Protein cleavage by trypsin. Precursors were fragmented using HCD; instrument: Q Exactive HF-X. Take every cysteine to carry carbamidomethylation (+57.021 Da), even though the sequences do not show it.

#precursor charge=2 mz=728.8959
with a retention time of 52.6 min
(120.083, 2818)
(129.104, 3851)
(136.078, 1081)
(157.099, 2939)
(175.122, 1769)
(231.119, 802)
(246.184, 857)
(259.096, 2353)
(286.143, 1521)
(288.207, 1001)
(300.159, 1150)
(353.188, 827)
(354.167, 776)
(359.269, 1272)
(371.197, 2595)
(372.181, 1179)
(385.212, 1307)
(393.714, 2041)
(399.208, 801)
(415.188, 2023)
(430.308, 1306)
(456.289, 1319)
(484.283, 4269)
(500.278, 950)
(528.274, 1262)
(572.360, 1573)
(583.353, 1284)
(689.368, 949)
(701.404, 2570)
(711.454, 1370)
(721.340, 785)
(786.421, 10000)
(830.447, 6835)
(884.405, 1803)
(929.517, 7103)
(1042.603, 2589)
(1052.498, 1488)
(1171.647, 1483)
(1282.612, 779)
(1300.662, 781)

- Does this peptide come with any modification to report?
  None.

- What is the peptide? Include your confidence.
  1. GVEELVEENAVLR	secure, 99%

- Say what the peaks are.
  y8	929.517
y7	830.447
a2	129.104
b2	157.099
y9	1042.603
y6	701.404
EE internal	259.096
b4	415.188
y1	175.122
y5	572.360
b3	286.143
b10-18	1052.498
y10	1171.647
b5	528.274
EEL internal	372.181
y2	288.207
a5	500.278

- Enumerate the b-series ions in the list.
  b2, b3, b4 and b5.

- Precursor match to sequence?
  Calc. m/z 728.8857, error +13.9 ppm.